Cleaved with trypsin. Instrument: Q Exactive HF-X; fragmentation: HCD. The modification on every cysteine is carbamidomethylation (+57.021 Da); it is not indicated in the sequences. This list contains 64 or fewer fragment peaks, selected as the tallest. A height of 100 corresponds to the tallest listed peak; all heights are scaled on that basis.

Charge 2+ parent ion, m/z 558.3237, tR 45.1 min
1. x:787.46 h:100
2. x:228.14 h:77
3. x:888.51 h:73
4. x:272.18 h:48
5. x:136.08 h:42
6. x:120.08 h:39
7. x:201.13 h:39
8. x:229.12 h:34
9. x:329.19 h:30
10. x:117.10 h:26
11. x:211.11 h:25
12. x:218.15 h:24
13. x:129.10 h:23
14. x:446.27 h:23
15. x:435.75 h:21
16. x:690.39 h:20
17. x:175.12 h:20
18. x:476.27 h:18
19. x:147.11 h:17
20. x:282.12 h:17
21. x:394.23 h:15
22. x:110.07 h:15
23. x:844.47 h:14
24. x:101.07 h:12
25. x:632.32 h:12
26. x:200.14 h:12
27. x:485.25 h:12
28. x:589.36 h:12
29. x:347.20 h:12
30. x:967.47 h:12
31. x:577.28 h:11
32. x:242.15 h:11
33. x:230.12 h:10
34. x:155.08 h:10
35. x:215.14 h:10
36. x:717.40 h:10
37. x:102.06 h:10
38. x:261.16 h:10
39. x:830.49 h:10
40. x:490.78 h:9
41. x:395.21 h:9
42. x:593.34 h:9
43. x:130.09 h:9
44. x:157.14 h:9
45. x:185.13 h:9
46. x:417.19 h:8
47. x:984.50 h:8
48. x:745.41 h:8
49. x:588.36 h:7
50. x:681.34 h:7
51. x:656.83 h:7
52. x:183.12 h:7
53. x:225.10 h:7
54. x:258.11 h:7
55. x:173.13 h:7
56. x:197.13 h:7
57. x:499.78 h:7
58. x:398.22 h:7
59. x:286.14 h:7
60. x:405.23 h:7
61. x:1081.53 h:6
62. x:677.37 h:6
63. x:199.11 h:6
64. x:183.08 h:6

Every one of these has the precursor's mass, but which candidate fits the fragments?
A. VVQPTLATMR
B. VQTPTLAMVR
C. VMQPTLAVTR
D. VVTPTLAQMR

B, that is, VQTPTLAMVR. Ion matches (b and y): 1 for A, 9 for B, 2 for C and 1 for D.

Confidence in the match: confident
What each peak is: imm. Q (101.07), y_1 (175.12), a_2 (200.14), b_2-NH3 (211.11), b_2 (228.14), b_3 (329.19), y_7++ (394.23), y_3 (405.23), y_8-H2O++ (435.75), y_4 (476.27), y_9-H2O++ (499.78), y_5 (589.36), y_7 (787.46), y_8 (888.51)
Likely also present: VEIQEAQQLFSHNK (3+, m/z 557.63): y_1 (147.11), b_2 (229.12), y_2 (261.16), y_3 (398.22), y_4 (485.25), y_5 (632.32), y_6 (745.41)